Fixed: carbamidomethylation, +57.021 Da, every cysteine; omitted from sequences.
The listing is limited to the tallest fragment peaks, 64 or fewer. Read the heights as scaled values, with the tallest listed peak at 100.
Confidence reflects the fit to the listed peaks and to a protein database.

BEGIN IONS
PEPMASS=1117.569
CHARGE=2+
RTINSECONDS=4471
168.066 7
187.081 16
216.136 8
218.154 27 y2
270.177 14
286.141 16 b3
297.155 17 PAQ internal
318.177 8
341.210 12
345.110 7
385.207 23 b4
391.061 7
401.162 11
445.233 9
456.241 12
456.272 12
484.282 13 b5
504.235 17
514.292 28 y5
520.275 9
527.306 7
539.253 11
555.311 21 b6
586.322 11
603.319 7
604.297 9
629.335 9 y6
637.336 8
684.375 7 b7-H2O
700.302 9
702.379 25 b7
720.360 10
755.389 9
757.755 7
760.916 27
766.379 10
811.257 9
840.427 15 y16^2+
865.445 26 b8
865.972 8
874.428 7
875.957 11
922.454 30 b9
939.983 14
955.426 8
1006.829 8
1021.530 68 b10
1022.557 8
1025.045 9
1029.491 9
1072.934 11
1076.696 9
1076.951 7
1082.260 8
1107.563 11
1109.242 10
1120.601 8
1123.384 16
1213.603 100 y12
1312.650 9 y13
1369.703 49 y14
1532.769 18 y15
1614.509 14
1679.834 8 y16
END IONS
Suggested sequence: VDAVVAFYGVPSSELADPAQAK
Match confidence: 99%
Elemental formula: C101H156N24O33; Bonds covered: 11 of 21; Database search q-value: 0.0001; From protein: Protein usf (L484_011926, W9QIC5); Location: 189-210; Neutral mass: 2233.123 Da; Stretches of unproven order: V1-A3, P11-A16, P18-Q20, A21-K22

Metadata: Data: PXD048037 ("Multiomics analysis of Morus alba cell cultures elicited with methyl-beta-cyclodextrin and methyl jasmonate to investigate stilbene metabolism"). Organism: Morus alba. Sample conditions: material: suspension culture cells; extract: total protein, phenol extraction, tryptic digest. The peptides come from proteins digested with trypsin. Acquisition details: instrument 6550 iFunnel Q-TOF LC/MS, fragmentation CID.